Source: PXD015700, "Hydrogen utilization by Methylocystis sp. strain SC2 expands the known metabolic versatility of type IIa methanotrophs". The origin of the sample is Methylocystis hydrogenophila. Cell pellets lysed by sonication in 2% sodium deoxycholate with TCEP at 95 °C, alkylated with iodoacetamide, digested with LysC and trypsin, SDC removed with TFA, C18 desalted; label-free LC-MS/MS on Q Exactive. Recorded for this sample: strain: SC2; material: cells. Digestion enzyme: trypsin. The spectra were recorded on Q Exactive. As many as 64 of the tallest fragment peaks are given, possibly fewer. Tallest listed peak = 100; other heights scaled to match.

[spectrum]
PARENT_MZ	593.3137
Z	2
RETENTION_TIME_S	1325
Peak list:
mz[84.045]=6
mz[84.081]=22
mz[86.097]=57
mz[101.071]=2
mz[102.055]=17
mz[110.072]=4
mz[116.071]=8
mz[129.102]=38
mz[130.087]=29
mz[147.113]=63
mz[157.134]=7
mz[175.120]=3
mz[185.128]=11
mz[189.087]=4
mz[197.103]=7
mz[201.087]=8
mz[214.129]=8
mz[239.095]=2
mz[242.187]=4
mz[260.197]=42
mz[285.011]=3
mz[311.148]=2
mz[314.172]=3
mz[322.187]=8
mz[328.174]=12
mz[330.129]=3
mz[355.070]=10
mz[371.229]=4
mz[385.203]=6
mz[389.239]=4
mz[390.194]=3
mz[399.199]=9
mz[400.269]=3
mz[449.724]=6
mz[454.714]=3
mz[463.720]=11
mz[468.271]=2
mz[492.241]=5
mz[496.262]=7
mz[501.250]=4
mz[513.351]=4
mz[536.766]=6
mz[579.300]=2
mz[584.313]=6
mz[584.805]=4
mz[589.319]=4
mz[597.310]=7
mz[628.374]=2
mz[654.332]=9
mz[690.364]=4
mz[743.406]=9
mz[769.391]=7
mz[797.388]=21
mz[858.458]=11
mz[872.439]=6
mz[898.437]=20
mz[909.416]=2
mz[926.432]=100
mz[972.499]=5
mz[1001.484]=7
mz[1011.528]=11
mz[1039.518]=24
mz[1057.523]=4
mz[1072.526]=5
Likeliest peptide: GRNPATGE[+14.0157]EIK (highly likely, 90%)
Formula: C49H84N16O18
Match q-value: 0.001
What each peak is: Imm-E-H2O 84.045; Imm-K-NH3 84.081; Imm-L/I 86.097; Imm-E 102.055; y1-H2O 129.102; y1-NH3 130.087; y1 147.113; b2-NH3 197.103; int GE[+14.0157] 201.087; b2 214.129; y2-H2O 242.187; y2 260.197; b3-NH3 311.148; b3 328.174; int GE[+14.0157]E 330.129; y3-H2O 371.229; y3 389.239; b8-H2O^2 390.194; b8^2 399.199; b9-H2O^2 454.714; b9^2 463.720; a5 468.271; b5 496.262; b6-H2O 579.300; precursor-H2O^2 584.313; precursor-NH3^2 584.805; y5 589.319; b6 597.310; b7 654.332; y6 690.364; a8 769.391; b8 797.388; y8 858.458; a9 898.437; b9 926.432; y9 972.499; a10 1011.528; b10 1039.518